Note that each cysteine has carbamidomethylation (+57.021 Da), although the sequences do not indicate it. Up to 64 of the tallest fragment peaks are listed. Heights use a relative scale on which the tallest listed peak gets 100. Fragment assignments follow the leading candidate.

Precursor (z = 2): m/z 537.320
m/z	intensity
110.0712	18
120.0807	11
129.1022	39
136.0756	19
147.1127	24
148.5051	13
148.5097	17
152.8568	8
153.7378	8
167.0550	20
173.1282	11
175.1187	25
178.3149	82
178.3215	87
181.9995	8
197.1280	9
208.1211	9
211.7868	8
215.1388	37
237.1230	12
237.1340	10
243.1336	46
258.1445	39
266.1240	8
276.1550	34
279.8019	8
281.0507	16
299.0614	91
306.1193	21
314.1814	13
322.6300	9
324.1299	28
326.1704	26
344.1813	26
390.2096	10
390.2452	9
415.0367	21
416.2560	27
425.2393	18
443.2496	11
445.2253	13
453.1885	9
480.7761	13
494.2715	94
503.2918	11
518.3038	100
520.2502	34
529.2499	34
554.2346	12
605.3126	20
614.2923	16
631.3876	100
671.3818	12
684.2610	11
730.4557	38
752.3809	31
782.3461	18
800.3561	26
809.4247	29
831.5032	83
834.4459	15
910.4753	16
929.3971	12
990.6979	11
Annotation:
* 129.1022 = y1-H2O+
* 147.1127 = y1+
* 215.1388 = a2+
* 243.1336 = b2+
* 326.1704 = b3-H2O+
* 344.1813 = b3+
* 390.2452 = y3+
* 416.2560 = y8++
* 425.2393 = b4-H2O+
* 443.2496 = b4+
* 480.7761 = y9++
* 518.3038 = y5+
* 631.3876 = y6+
* 730.4557 = y7+
* 831.5032 = y8+
Sequence: LETVLGASRK
Est. probability: 99%
Explained intensity: 35%
Bonds covered: 7 of 9
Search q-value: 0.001
Neutral mass: 1072.625 Da
Probably co-isolated: EGHFTIDEK, charge 2, m/z 538.26; its peaks: y2+ 276.1550, b3+ 324.1299, y5+ 605.3126, y6+ 752.3809, b7+ 800.3561, b8+ 929.3971

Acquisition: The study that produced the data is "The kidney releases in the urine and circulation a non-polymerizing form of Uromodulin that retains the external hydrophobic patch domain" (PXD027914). Recorded for this sample: organism: Homo sapiens; method: Orbitrap Fusion Lumos, trypsin digest, EThcD. The sample was digested using trypsin. Peptide fragmentation: HCD.